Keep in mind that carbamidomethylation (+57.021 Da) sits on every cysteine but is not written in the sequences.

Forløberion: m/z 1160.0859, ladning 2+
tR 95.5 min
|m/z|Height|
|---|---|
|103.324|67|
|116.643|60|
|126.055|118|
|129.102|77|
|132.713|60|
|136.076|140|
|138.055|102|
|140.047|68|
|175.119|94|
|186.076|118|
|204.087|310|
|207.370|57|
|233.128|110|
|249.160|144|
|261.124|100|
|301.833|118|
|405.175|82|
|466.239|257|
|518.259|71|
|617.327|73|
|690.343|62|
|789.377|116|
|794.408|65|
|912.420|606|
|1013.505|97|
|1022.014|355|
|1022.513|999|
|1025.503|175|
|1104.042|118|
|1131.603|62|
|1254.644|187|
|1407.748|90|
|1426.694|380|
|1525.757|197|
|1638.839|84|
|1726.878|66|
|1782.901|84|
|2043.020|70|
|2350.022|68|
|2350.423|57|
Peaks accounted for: y1 = 175.119; y3 = 466.239; y7 = 912.420; y8 = 1025.503; y10 = 1254.644; y12 = 1426.694; y13 = 1525.757; y14 = 1638.839; y16 = 1782.901; y18 = 2043.020; y18++ = 1022.014; b7 = 794.408; b13 = 1407.748; y18-NH3++ = 1013.505; a2 = 249.160; internal YP-CO = 233.128; internal YP = 261.124; internal PYGS = 405.175; internal PYGSL = 518.259; internal PYGSLV = 617.327; imm(Y) = 136.076
Best hit: LYPYGSLVGDTKLPSFN(deam)QYR 95%
Mods: deamidation on N17
Elemental formula: C108H159N25O32
Organism: Stylophora pistillata
Measured neutral mass: 2318.157 Da
Stretches of unproven order: L1-Y2, P3-Y4, G5-S6, G9-D10, T11-K12, P14-N17, Q18-Y19

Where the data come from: The specimen is from Stylophora pistillata. Sample conditions: material: skeleton (cleaned skeletal powder); treatment: BS3 cross-linking; extract: EDTA-soluble skeletal organic matrix. Peptides were generated by digestion with trypsin. The mass spectrometer was Q Exactive HF.